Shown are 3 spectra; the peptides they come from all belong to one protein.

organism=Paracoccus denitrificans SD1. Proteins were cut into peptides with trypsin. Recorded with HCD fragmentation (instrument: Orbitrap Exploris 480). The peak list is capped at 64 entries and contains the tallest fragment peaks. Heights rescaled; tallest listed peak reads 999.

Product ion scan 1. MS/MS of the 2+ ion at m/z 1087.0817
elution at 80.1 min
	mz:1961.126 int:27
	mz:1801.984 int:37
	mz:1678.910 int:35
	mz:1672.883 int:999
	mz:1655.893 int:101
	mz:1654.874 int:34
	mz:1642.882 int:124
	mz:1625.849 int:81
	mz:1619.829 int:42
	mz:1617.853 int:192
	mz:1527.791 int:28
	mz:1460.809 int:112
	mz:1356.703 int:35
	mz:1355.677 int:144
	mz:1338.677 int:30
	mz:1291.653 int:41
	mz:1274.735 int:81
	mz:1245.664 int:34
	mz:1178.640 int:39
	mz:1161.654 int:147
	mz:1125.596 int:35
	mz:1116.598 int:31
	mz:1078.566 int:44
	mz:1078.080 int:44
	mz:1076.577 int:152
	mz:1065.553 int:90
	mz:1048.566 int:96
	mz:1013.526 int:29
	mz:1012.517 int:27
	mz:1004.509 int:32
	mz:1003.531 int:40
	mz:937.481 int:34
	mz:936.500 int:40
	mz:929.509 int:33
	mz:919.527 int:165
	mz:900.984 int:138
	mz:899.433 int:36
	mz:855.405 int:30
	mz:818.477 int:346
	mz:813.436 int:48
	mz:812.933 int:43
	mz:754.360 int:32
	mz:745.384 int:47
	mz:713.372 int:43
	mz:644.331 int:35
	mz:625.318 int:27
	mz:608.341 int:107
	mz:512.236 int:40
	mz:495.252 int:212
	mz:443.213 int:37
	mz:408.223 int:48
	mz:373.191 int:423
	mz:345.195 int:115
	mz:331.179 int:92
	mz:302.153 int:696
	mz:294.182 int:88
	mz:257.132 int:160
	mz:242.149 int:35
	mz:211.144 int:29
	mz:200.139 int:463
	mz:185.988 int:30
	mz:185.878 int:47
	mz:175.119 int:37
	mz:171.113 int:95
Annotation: [(294.182, "y2"), (408.223, "y3"), (495.252, "y4"), (608.341, "y5"), (818.477, "y7"), (919.527, "y8"), (1048.566, "y9"), (1161.654, "y10"), (1274.735, "y11"), (1460.809, "y13"), (1672.883, "y15"), (900.984, "y16²⁺"), (936.500, "y17²⁺"), (171.113, "b2"), (302.153, "b3"), (373.191, "b4"), (713.372, "b7"), (899.433, "b9"), (1012.517, "b10"), (1125.596, "b11"), (1355.677, "b13"), (1678.910, "b16"), (1654.874, "y15-H2O"), (1338.677, "b13-NH3"), (345.195, "a4"), (1078.080, "parent-H2O²⁺"), (1078.566, "parent-NH3²⁺"), (200.139, "AK internal"), (211.144, "PI internal"), (331.179, "MAK internal"), (512.236, "PN[+0.9840]GEI internal"), (625.318, "PN[+0.9840]GEII internal"), (1013.526, "b10 M+1")]
First choice: GLMAKPN[+0.9840]GEIIETPIISNFK
Conf.: firm, 98%

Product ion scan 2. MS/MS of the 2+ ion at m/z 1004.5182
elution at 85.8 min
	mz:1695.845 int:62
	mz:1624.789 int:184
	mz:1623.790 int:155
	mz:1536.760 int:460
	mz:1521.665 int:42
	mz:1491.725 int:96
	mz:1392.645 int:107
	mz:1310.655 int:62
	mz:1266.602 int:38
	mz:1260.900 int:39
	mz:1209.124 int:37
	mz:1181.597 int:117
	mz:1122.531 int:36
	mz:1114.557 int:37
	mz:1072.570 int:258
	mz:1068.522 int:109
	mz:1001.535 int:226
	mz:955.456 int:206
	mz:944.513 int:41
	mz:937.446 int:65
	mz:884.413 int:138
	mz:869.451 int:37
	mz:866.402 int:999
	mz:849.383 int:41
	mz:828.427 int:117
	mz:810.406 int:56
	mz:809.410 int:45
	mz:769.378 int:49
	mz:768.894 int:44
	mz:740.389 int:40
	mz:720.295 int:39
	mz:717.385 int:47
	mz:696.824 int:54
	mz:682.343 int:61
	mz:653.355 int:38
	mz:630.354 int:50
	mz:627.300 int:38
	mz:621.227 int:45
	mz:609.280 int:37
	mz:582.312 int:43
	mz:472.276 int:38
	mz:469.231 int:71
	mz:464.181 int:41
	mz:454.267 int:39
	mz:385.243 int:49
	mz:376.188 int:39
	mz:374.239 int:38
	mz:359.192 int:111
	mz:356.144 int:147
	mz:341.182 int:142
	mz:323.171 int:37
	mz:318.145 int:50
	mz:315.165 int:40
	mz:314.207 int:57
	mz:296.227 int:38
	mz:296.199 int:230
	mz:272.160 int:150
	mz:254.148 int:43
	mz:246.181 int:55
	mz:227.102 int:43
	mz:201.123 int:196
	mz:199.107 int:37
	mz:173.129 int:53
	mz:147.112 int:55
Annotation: [(147.112, "y1"), (246.181, "y2"), (682.343, "y6"), (884.413, "y7"), (955.456, "y8"), (1068.522, "y9"), (1181.597, "y10"), (1310.655, "y11"), (1536.760, "y13"), (768.894, "y13²⁺"), (1623.790, "y14"), (201.123, "b2"), (314.207, "b3"), (385.243, "b4"), (472.276, "b5"), (866.402, "y7-H2O"), (937.446, "y8-H2O"), (582.312, "y10-H2O²⁺"), (296.199, "b3-H2O"), (454.267, "b5-H2O"), (809.410, "b8-H2O"), (173.129, "a2"), (199.107, "PE-CO internal"), (227.102, "PE internal"), (254.148, "SLA-H2O internal"), (272.160, "SLA internal"), (356.144, "PEE internal"), (359.192, "SLAS internal"), (469.231, "PEEI internal"), (1624.789, "y14 M+1")]
First choice: ISLASPEEILAW[+15.9949]SYGEVK
Conf.: good, 90%

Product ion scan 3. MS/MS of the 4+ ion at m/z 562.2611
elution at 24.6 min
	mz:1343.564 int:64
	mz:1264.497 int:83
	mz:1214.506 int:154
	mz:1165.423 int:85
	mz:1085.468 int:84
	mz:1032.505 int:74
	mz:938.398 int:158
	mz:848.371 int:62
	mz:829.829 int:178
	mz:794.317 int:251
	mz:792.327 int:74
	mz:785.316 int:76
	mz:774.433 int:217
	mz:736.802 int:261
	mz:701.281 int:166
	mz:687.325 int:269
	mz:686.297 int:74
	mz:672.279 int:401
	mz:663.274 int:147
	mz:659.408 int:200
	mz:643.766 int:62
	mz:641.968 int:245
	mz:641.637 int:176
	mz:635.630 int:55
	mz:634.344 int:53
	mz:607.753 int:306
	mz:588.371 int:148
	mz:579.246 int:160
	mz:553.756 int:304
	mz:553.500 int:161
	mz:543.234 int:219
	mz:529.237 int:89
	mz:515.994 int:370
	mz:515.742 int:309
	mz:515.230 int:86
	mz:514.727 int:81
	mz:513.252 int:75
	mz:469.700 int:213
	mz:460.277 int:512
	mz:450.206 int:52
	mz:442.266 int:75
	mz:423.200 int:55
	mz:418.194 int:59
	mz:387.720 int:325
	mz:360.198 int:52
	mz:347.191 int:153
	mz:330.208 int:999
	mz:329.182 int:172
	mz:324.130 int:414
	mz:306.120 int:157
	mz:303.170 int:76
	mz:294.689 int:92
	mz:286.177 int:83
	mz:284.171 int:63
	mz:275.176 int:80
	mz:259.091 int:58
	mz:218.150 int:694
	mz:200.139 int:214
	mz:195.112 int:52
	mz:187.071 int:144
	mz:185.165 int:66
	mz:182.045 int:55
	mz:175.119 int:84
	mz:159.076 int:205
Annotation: [(218.150, "y2"), (347.191, "y3"), (460.277, "y4"), (588.371, "y5"), (294.689, "y5²⁺"), (659.408, "y6"), (330.208, "y6²⁺"), (774.433, "y7"), (387.720, "y7²⁺"), (1032.505, "y9"), (641.637, "y16³⁺"), (687.325, "y17³⁺"), (515.742, "y17⁴⁺"), (187.071, "b2"), (324.130, "b3"), (423.200, "b4"), (938.398, "b8"), (469.700, "b8²⁺"), (1085.468, "b9"), (543.234, "b9²⁺"), (1214.506, "b10"), (607.753, "b10²⁺"), (1343.564, "b11"), (672.279, "b11²⁺"), (736.802, "b12²⁺"), (794.317, "b13²⁺"), (829.829, "b14²⁺"), (200.139, "y2-H2O"), (329.182, "y3-H2O"), (442.266, "y4-H2O"), (286.177, "y5-NH3²⁺"), (306.120, "b3-H2O"), (792.327, "b7-NH3"), (663.274, "b11-H2O²⁺"), (785.316, "b13-H2O²⁺"), (159.076, "a2"), (259.091, "EE internal"), (515.994, "y17⁴⁺ M+1"), (641.968, "y16³⁺ M+1")]
First choice: GEHVDRDEFEEEN[+0.9840]AKIEAK
Conf.: firm, 99%

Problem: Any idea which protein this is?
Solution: DNA-directed RNA polymerase subunit beta' (rpoC, A1B017).

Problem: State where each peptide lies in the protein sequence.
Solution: ISLASPEEILAWSYGEVK (24-41), GLMAKPNGEIIETPIISNFK (742-761), GEHVDRDEFEEENAKIEAK (1272-1290).

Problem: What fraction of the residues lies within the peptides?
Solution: Residue count: 57 covered of 1402 total (4%).